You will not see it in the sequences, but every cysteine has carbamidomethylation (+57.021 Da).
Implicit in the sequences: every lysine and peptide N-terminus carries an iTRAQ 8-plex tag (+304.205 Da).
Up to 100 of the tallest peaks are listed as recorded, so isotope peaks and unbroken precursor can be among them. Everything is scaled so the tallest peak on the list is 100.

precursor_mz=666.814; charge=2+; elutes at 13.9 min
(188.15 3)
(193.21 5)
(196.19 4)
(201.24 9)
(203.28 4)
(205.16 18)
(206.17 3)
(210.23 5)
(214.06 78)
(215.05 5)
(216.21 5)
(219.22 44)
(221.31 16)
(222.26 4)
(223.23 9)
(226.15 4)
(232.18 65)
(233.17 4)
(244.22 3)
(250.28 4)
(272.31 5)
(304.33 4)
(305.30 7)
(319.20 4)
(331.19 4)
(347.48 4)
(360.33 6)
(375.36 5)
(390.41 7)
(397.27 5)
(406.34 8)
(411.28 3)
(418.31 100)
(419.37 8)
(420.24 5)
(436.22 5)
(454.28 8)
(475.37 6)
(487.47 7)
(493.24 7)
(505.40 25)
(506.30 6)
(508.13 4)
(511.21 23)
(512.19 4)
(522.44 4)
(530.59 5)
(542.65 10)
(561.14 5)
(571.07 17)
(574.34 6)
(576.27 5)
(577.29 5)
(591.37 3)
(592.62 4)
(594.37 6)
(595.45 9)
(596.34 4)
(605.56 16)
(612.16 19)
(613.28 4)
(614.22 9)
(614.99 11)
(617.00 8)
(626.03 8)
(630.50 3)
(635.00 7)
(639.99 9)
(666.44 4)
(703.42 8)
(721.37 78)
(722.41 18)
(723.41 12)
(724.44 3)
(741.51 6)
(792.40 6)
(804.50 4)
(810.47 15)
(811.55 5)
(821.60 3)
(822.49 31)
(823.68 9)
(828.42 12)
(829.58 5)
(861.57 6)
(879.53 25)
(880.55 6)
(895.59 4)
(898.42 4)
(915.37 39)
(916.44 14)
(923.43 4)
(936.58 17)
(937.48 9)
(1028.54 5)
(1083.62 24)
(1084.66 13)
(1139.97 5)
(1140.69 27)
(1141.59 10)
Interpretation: LSSETGGM[Oxidation]GSS [99%]
Theoretical neutral mass: 1331.6182 Da
Intensity explained: 56%
Precursor neutral mass: 1331.613 Da
Peak assignments: y2 (193.21); y3-H2O (232.18); y3 (250.28); a1 (390.41); y4 (397.27); b1 (418.31); b1+i (419.37); y5-H2O (436.22); y5 (454.28); y6-H2O (493.24); b2 (505.40); b2+i (506.30); y6 (511.21); y6+i (512.19); b3-H2O (574.34); y7 (612.16); y7+i (613.28); b4-H2O (703.42); b4 (721.37); b4+i (722.41); b5-H2O (804.50); b5 (822.49); b5+i (823.68); y9 (828.42); y9+i (829.58); b6-H2O (861.57); b6 (879.53); b6+i (880.55); y10 (915.37); y10+i (916.44); b7 (936.58); b7+i (937.48); b8 (1083.62); b8+i (1084.66); b9 (1140.69); b9+i (1141.59)

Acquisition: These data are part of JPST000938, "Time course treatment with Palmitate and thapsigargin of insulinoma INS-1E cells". Organism: Rattus rattus. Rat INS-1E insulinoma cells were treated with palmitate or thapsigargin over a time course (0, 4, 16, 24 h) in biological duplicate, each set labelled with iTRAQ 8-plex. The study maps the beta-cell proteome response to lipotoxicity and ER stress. Experimental condition: material: INS-1E insulinoma cells; strain: INS-1E. Proteins were proteolysed with trypsin. Fragmentation by CID; spectra measured on LTQ Orbitrap Velos. Low-resolution MS/MS; allow 0.5 m/z on fragment masses.